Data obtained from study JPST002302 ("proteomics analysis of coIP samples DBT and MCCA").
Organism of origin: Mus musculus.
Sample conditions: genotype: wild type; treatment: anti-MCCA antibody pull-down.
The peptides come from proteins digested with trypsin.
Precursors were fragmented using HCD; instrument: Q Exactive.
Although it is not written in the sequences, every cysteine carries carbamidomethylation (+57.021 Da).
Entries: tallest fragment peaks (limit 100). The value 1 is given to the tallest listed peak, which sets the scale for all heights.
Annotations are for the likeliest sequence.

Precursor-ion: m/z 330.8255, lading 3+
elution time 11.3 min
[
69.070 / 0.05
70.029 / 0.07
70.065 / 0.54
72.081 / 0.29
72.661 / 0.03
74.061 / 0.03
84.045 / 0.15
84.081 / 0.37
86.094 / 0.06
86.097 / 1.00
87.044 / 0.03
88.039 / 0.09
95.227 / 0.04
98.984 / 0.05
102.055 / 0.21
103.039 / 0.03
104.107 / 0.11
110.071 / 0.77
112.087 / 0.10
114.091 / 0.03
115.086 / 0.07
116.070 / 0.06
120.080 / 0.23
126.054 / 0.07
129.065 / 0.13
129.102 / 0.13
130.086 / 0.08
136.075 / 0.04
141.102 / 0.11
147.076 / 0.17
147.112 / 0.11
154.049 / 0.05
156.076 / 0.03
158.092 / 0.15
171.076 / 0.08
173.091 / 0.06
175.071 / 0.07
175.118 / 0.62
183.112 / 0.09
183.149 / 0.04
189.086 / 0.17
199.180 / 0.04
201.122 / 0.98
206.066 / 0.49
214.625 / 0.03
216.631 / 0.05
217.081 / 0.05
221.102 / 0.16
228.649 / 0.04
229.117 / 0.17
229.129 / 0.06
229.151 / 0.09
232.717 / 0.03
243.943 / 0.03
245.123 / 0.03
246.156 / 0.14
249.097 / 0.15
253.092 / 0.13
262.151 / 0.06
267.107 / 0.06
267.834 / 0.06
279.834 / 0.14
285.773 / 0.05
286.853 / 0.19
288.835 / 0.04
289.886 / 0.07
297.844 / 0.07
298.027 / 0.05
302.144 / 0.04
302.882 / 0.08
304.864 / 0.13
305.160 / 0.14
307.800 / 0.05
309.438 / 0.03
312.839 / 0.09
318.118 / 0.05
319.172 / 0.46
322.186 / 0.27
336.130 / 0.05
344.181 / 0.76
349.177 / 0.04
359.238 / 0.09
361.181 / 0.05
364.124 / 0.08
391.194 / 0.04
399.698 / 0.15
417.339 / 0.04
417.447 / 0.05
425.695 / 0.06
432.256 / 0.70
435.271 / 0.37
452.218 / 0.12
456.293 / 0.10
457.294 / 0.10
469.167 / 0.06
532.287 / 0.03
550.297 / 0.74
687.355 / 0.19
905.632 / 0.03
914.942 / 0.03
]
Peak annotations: 175.12 y1+, 246.16 y2+, 359.24 y3+, 456.29 y4+, 228.65 y4++, 687.36 y6+, 344.18 y6++, 452.22 y8++, 189.09 b2+, 158.09 y1-NH3+, 229.13 y2-NH3+, 171.08 b2-H2O+, 70.07 immonium P, 74.06 immonium T, 86.10 immonium L/I, 88.04 immonium D, 112.09 immonium R-NH3
Rank 1: STDCAPLAR [very high]
Modifications: only the fixed ones | Elemental formula: C39H67N13O15S | Precursor mass error: -5.4 ppm | Cleavages seen: 7 of 8 | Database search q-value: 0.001 | Source protein: Scm-like with four MBT domains protein 1 (Sfmbt1, Q9JMD1) | Protein positions: 804-812 | Neutral mass: 989.455 Da | Stretches of unproven order: C4-A5